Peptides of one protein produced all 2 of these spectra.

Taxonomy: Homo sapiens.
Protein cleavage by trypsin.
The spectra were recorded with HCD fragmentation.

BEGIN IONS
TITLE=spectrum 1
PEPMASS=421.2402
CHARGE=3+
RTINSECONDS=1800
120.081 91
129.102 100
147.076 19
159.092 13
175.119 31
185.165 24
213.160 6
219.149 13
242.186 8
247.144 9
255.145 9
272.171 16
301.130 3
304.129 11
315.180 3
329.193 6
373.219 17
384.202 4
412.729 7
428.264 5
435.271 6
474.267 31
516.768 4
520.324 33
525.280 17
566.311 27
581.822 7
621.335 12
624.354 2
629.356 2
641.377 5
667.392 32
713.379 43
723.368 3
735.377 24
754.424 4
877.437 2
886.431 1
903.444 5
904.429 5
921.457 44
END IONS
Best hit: VLKWNFTTPR - 99%
Assignments: 120.081 [imm. F], 921.457 [y7], 474.267 [y4], 175.119 [y1], 185.165 [a2], 735.377 [y6], 373.219 [y3], 525.280 [y8^2], 272.171 [y2], 159.092 [imm. W], 621.335 [y5], 255.145 [y2-NH3], 242.186 [int. LK], 581.822 [y9^2], 213.160 [b2], 904.429 [y7-NH3], 641.377 [b5], 903.444 [y7-H2O], 428.264 [int. LKW], 516.768 [y8-NH3^2], 301.130 [int. WN], 315.180 [int. KW], 624.354 [b5-NH3]

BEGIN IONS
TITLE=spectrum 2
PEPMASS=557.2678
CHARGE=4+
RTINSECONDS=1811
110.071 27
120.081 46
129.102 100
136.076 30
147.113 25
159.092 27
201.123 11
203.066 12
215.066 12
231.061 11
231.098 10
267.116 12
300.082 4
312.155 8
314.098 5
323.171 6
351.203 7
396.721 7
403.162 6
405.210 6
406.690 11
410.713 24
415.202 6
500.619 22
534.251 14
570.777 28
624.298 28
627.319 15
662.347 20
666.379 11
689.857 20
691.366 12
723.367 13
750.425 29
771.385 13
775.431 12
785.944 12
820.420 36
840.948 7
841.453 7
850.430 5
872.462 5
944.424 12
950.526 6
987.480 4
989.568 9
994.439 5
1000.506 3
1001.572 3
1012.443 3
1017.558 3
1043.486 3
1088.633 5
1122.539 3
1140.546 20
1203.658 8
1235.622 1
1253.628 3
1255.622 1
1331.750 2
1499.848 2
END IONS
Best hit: [Acetyl]-GDDSEWLKLPVDQKC[Carbamidomethyl]EHK - 99%
Assignments: 129.102 [y1-H2O], 570.777 [y9^2], 159.092 [imm. W], 110.071 [imm. H], 147.113 [y1], 1140.546 [y9], 627.319 [y10^2], 944.424 [y7], 691.366 [y11^2], 215.066 [b2], 406.690 [y6-NH3^2], 312.155 [int. PVD], 841.453 [y13^2+i], 840.948 [y13^2], 415.202 [y6^2], 403.162 [int. SEW], 1253.628 [y10], 1122.539 [y9-H2O], 1043.486 [y8], 1235.622 [y10-H2O]

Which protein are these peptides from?
Cytoskeleton-associated protein 5 (CKAP5, Q14008).